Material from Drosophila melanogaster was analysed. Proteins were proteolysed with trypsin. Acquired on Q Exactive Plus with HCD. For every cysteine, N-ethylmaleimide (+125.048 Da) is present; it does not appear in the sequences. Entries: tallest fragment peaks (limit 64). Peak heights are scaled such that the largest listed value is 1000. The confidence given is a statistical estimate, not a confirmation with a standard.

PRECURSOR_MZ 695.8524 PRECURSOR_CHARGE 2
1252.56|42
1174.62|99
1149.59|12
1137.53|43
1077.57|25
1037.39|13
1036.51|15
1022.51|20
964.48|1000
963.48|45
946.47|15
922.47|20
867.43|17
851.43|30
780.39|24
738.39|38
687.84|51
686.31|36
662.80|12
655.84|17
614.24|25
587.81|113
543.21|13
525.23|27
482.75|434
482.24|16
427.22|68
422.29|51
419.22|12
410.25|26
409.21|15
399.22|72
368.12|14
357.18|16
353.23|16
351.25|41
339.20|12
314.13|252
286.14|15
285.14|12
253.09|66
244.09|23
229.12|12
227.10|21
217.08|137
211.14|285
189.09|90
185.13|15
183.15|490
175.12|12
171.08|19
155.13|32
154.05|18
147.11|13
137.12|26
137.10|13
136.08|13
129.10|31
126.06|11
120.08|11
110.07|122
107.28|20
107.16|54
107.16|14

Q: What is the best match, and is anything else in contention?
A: SEPIPESNDAPVK(+8.01) (99%)

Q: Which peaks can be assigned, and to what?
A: 137.12 = y1-18 | 155.13 = y1 | 183.15 = int PI-28 | 189.09 = a2 | 211.14 = int PI | 217.08 = b2 | 227.10 = int EP | 286.14 = a3 | 314.13 = b3 | 351.25 = y3 | 399.22 = a4 | 409.21 = b4-18 | 422.29 = y4 | 427.22 = b4 | 482.75 = y9(2+) | 543.21 = int PESND | 587.81 = y11(2+) | 614.24 = int PESNDA | 738.39 = y7 | 867.43 = y8 | 946.47 = y9-18 | 964.48 = y9 | 1077.57 = y10 | 1174.62 = y11

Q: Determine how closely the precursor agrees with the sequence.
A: The theoretical value, m/z 695.8506, yields a relative error of +2.5 ppm.

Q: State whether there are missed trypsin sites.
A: Zero.

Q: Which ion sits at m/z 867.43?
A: m/z 867.43 corresponds to y8, i.e. the last 8 residues (ESNDAPVK), charge 1+.

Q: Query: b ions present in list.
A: b2, b3 and b4.